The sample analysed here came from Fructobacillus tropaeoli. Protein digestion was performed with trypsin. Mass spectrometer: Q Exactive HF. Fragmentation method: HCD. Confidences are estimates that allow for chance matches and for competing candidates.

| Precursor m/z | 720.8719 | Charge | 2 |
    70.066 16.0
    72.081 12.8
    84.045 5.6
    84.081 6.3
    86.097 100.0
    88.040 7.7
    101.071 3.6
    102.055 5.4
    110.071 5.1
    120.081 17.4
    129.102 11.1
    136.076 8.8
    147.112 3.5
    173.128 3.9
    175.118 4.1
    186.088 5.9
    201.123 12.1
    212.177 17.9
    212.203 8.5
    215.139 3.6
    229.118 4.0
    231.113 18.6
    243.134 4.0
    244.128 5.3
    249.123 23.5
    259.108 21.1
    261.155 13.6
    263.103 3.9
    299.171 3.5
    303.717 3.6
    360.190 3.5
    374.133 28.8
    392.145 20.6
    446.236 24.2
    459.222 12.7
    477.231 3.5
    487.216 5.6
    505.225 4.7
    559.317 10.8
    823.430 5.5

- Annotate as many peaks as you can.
  147.112	y_1
261.155	y_2
446.236	y_4
559.317	y_5
823.430	y_7
392.145	b_3
505.225	b_4
129.102	y_1-H2O
244.128	y_2-NH3
259.108	b_2-H2O
374.133	b_3-H2O
487.216	b_4-H2O
102.055	a_1
249.123	a_2
477.231	a_4
186.088	int. GQ
201.123	int. DI-CO
215.139	int. LT
229.118	int. DI
263.103	int. FD
299.171	int. LGQ
84.045	imm. E-H2O
84.081	imm. K-NH3
86.097	imm. L/I
88.040	imm. D
101.071	imm. Q
120.081	imm. F
136.076	imm. Y

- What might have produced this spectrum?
  1. EFDILTYLGQNK [firm, 99%]